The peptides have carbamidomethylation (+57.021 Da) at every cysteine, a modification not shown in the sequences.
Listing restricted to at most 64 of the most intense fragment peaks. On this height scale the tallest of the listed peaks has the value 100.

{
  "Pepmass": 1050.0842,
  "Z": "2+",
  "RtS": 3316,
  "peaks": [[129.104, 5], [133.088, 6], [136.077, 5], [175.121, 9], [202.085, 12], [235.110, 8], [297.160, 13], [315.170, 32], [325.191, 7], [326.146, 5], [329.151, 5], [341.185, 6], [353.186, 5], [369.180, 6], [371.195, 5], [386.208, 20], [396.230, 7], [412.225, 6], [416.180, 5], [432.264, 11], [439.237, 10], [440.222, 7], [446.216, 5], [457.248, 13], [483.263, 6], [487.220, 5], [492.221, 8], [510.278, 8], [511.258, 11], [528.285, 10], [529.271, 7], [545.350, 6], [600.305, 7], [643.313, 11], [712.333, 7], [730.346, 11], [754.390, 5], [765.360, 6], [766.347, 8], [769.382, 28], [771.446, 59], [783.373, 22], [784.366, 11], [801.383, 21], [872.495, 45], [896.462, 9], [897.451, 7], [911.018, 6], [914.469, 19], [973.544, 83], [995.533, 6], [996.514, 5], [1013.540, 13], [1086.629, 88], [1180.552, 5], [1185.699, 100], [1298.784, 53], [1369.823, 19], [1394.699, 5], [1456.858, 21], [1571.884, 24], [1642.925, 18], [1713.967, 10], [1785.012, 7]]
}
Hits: {"NSIAAADSAIVITTPEISAVR": 0.99}
Mods: none
Elemental formula: C90H155N25O32
Precursor error: +12.8 ppm
Explained intensity: 82%
Backbone bonds with an ion: 16 of 20
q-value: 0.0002
Source protein: Septum site-determining protein MinD (minD, A0AAW9JUJ1)
Protein positions: 131-151
Stretches of unproven order: N1-S2, P15-E16, S18-V20
Peaks accounted for: y1 at 175.12, b2 at 202.09, b3-H2O at 297.16, b3 at 315.17, int. AAAD at 329.15, b4-NH3 at 369.18, b4 at 386.21, y4 at 432.26, b5-H2O at 439.24, b5-NH3 at 440.22, b5 at 457.25, b6-H2O at 510.28, b6-NH3 at 511.26, b6 at 528.29, y5 at 545.35, b7 at 643.31, b8-H2O at 712.33, b8 at 730.35, y7 at 771.45, b9-H2O at 783.37, b9 at 801.38, y8 at 872.50, b10-H2O at 896.46, b10-NH3 at 897.45, b10 at 914.47, y9 at 973.54, b11-H2O at 995.53, b11-NH3 at 996.51, b11 at 1013.54, y10 at 1086.63, y11 at 1185.70, y12 at 1298.78, y13 at 1369.82, y14 at 1456.86, y15 at 1571.88, y16 at 1642.93, y17 at 1713.97, y18 at 1785.01

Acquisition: Conditions of this sample: material: bacterial cells; medium: meat simulation medium; time: exponential growth phase. Protein digestion was performed with trypsin. Instrument: Q Exactive HF-X; fragmentation: HCD.